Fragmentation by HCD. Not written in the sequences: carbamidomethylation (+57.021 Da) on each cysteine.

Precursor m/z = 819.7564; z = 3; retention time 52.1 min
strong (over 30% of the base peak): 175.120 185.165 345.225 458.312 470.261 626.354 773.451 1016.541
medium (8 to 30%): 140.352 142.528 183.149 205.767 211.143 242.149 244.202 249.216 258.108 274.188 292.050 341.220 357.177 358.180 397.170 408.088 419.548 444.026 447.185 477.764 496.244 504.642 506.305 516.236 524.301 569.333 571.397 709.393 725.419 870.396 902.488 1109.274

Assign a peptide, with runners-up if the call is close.
VIQEVGVEETPLM[Oxidation]NEDSILAVR
Confidence: 99%

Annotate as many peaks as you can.
y1 at 175.120; y2 at 274.188; y3 at 345.225; y4 at 458.312; y5 at 571.397; y7 at 773.451; y8 at 902.488; y9 at 1016.541; b3 at 341.220; b4 at 470.261; b5 at 569.333; b6 at 626.354; b7 at 725.419; a2 at 185.165; int PL-CO at 183.149; int PL at 211.143; int IQ at 242.149; int QE at 258.108; int QEV at 357.177; int PLM[Oxidation] at 358.180

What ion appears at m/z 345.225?
m/z 345.225: y3, the last 3 residues (AVR), charge 1+.

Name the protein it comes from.
Interferon alpha-10 (IFNA10, P01566), residues 123 to 144 (other genes whose proteins hold it: 1).